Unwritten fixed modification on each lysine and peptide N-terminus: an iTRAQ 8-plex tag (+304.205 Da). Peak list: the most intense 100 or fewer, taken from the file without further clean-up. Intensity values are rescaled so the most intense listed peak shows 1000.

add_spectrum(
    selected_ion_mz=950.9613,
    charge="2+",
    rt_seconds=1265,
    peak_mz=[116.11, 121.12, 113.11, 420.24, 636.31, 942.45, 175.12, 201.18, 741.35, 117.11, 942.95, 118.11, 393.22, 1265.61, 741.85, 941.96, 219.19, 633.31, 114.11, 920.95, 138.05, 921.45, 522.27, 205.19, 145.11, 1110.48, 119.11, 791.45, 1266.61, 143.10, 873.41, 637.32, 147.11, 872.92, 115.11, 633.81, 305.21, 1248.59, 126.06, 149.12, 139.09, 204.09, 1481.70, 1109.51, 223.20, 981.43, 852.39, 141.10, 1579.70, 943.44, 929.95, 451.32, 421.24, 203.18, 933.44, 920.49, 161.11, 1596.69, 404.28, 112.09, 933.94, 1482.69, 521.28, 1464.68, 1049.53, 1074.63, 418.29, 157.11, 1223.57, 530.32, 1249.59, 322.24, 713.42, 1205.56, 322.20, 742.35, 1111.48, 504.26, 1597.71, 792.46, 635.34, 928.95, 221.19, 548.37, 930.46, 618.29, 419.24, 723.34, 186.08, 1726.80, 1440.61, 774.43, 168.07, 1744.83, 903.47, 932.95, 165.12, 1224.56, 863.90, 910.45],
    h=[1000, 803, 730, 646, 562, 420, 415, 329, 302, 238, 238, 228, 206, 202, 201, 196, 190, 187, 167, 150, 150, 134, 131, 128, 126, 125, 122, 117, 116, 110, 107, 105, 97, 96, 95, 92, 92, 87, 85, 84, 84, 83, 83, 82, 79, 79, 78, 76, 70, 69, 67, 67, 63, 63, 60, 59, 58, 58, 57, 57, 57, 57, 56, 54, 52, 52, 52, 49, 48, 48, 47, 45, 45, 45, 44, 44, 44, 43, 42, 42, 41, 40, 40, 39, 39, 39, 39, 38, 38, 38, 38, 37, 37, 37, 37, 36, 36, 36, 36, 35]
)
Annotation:
| m/z | ion |
|---|---|
| 175.12 | y1+ +R |
| 393.22 | y3+ +AF |
| 522.27 | y4+ +E |
| 791.45 | y6+ +IR |
| 920.49 | y7+ +E |
| 1049.53 | y8+ +E |
| 1265.61 | y10+ +SE |
| 633.31 | y10++ |
| 1481.70 | y12+ +TD |
| 741.35 | y12++ |
| 420.24 | b1+ +D |
| 521.28 | b2+ +T |
| 636.31 | b3+ +D |
| 723.34 | b4+ +S |
| 852.39 | b5+ +E |
| 981.43 | b6+ +E |
| 1110.48 | b7+ +E |
| 1223.57 | b8+ +I |
| 1726.80 | b12+ |
| 863.90 | b12++ |
| 157.11 | y1-H2O+ |
| 504.26 | y4-H2O+ |
| 774.43 | y6-NH3+ |
| 903.47 | y7-NH3+ |
| 1248.59 | y10-NH3+ |
| 1464.68 | y12-NH3+ |
| 1205.56 | b8-H2O+ |
| 941.96 | parent-H2O++ |
| 942.45 | parent-NH3++ |
| 112.09 | immonium R-NH3 |
| 305.21 | intact tag |
| 113.11 | tag reporter |
| 114.11 | tag reporter |
| 115.11 | tag reporter |
| 116.11 | tag reporter |
| 117.11 | tag reporter |
| 118.11 | tag reporter |
| 119.11 | tag reporter |
| 121.12 | tag reporter |
| 421.24 | b1+ M+1 |
| 633.81 | y10++ M+1 |
| 637.32 | b3+ M+1 |
| 741.85 | y12++ M+1 |
| 742.35 | y12++ M+2 |
| 792.46 | y6+ M+1 |
| 942.95 | parent-NH3++ M+1 |
| 1111.48 | b7+ M+1 |
| 1249.59 | y10-NH3+ M+1 |
| 1266.61 | y10+ M+1 |
Possible sequences:
* DTDSEEEIREAFR [firm]
Modified residues: only the fixed ones; Elemental formula: C72[13C]7H125N22[15N]O31; Calculated monoisotopic mass: 1899.9117 Da; Error: -1.9 ppm; Explained intensity: 70%; Cleavages seen: 11 of 12; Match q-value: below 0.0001; Protein's organism: Acanthochromis polyacanthus

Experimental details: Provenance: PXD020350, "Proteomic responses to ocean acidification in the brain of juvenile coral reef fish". The biological material was derived from Acanthochromis polyacanthus. Sample conditions: material: whole brain; time: juvenile, 5 weeks old; extract: protein, tryptic peptides, SCX fractionated; mixed channels: control and elevated CO2 (short-term, long-term, inter-generational) for sensitive and tolerant parental phenotypes. Protease for the digest: trypsin. Instrument used: Q Exactive HF.